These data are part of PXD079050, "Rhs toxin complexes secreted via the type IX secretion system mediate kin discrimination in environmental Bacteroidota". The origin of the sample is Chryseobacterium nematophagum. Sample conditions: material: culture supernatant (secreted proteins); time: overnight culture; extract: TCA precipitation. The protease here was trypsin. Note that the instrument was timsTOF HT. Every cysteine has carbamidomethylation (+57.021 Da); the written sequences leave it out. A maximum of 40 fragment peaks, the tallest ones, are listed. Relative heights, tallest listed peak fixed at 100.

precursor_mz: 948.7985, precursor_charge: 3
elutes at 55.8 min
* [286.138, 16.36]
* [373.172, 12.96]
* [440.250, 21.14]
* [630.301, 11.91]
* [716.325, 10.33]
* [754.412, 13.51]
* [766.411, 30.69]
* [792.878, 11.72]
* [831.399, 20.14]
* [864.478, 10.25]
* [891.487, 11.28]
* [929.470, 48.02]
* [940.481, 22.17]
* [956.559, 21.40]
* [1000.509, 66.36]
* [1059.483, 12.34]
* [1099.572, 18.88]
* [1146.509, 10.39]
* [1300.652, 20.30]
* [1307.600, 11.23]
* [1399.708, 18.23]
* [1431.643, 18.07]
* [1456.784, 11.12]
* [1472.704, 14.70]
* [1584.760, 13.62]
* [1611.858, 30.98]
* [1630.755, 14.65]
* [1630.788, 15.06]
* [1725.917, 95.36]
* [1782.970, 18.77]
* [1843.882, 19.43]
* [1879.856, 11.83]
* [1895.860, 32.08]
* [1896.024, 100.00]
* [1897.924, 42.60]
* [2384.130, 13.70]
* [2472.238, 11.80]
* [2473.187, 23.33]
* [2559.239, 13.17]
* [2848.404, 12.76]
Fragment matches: {"766.411": "y7", "929.470": "y8 +Y", "1000.509": "y9 +A", "1099.572": "y10 +V", "1300.652": "y12 +SN", "1843.882": "y17", "2559.239": "y24", "286.138": "b3 +DVA", "373.172": "b4 +S", "831.399": "b8", "1431.643": "b14"}
Candidate: DVASPTIM(ox)GLDSNNLSNVAYSSIFANK (0.90)
PTMs: oxidation on M8
Molecular formula: C122H194N32O44S
Monoisotopic mass: 2843.3647 Da
Share of listed intensity explained: 30%
Precursor neutral mass: 2843.374 Da
Residues whose order the peaks leave open: D1-A3, P5-M8, G9-L10, D11-N14, S16-N17, S21-K27